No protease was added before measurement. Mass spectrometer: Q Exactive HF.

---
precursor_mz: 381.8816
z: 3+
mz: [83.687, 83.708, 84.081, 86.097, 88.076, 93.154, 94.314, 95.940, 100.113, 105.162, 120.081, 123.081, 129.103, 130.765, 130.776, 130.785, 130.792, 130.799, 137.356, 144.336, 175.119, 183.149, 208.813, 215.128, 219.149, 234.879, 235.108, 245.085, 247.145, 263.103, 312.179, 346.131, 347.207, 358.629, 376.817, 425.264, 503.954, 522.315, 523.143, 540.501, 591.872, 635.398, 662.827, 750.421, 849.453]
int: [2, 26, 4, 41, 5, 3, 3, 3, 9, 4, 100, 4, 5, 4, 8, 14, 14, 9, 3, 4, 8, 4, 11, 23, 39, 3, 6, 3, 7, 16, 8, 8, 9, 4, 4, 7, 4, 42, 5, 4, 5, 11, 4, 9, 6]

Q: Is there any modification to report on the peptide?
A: Nope.

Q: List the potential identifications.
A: FVFDLPIHR
Confidence: 0.99
Also possible: -

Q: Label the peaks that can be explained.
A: 175.119 -> y1 | 312.179 -> y2 | 425.264 -> y3 | 522.315 -> y4 | 635.398 -> y5 | 750.421 -> y6 | 247.145 -> b2 | 219.149 -> a2 | 235.108 -> int FD-CO | 263.103 -> int FD | 86.097 -> immonium L/I | 120.081 -> immonium F

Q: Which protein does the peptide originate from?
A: Guanylate-binding protein 3 (GBP3, Q9H0R5), residues 234 to 242.

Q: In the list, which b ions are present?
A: b2.